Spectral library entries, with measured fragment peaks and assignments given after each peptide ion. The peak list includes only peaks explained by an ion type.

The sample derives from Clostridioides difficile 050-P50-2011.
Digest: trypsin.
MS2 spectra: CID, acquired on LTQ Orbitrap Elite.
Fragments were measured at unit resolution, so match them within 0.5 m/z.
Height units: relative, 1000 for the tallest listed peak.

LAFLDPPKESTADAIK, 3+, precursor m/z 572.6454
185.15 [33] (b2)
332.22 [26] (b3)
445.34 [24] (b4)
511.37 [119] (y14+++)
517.29 [25] (y5)
530.38 [35] (y10++)
549.97 [20] (b10++)
560.28 [182] (b5)
561.16 [67] (b5 iso1)
579.10 [135] (y11++)
636.55 [147] (y12++)
693.04 [170] (y13++)
766.60 [1000] (y14++)
802.13 [175] (y15++)
P(correct): 99%

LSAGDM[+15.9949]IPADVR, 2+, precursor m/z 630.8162
254.14 [24] (b3-H2O)
274.17 [245] (y2)
389.29 [24] (y3)
426.27 [34] (b5-H2O)
444.18 [58] (b5)
460.36 [27] (y4)
466.83 [22] (y8++)
530.88 [514] (y10++)
557.34 [1000] (y5)
558.38 [194] (y5 iso1)
574.20 [171] (y11++ or b6-NH3)
591.32 [92] (b6)
592.43 [19] (b6 iso1)
621.93 [339] (precursor-H2O++)
670.45 [142] (y6)
671.39 [34] (y6 iso1)
686.32 [111] (b7-H2O)
687.42 [44] (b7-H2O iso1)
704.36 [261] (b7)
705.44 [76] (b7 iso1)
817.49 [151] (y7)
818.48 [22] (y7 iso1)
872.61 [28] (b9)
932.47 [38] (y8)
969.62 [31] (b10-H2O)
987.47 [187] (b10)
988.49 [107] (b10 iso1)
989.60 [116] (y9)
990.60 [52] (y9 iso1)
1060.58 [82] (y10)
1061.55 [20] (y10 iso1)
P(correct): 99%

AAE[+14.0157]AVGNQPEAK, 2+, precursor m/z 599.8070
286.23 [154] (b3)
357.14 [327] (b4)
428.28 [195] (a5)
444.30 [600] (y4)
445.20 [152] (y4 iso1)
456.31 [443] (b5)
457.37 [107] (b5 iso1)
528.93 [212] (y10++)
572.34 [149] (y5)
591.06 [271] (precursor-H2O++)
627.49 [57] (b7)
686.39 [208] (y6)
687.47 [64] (y6 iso1)
737.49 [79] (b8-H2O)
738.38 [196] (b8-NH3)
739.35 [82] (b8-NH3 iso1)
743.42 [1000] (y7)
744.42 [357] (y7 iso1)
755.37 [363] (b8)
756.42 [82] (b8 iso1)
842.46 [390] (y8)
843.51 [121] (y8 iso1)
913.59 [176] (y9)
914.66 [68] (y9 iso1)
981.60 [69] (b10)
1052.49 [109] (b11)
P(correct): 90%